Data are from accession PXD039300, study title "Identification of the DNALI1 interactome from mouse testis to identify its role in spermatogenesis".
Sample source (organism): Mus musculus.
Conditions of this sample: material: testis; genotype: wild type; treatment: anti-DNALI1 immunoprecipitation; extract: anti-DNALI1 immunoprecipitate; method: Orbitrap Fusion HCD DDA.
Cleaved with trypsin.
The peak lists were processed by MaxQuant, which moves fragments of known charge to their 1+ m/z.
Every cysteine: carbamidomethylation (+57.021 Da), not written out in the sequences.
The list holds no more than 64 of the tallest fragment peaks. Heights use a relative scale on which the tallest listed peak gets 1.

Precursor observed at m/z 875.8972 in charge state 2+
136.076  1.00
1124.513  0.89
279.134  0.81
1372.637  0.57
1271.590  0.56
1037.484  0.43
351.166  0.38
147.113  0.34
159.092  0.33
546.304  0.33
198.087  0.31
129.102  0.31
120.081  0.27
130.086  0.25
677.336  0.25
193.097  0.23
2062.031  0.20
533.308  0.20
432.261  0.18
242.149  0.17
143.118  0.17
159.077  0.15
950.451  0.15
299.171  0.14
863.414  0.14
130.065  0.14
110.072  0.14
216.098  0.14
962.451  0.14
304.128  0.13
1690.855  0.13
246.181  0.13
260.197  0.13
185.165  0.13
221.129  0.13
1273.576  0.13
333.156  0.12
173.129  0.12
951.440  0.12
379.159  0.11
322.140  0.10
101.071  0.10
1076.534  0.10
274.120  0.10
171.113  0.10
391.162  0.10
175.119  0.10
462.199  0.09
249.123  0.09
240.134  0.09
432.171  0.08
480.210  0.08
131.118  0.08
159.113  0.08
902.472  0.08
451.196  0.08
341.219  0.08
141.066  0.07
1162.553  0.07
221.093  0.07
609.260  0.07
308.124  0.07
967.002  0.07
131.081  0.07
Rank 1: ASSYAFSSSWMNWVK (75%) or ASYSAFSSSWMNWVK (20%)
Fragment matches under the best match: 136.076 Y immonium; 1124.513 y9; 1271.590 y10; 1037.484 y8; 147.113 y1; 159.092 W immonium; 546.304 y4; 129.102 y1-18; 120.081 F immonium; 130.086 y1-17; 677.336 y5; 432.261 y3; 159.077 b2; 950.451 y7; 863.414 y6; 304.128 int(SYA-18); 246.181 y2; 322.140 int(SYA); 274.120 int(SW); 391.162 b4-18; 462.199 b5-18; 432.171 int(WMN); 480.210 b5; 141.066 b2-18; 609.260 b6-18; 131.081 a2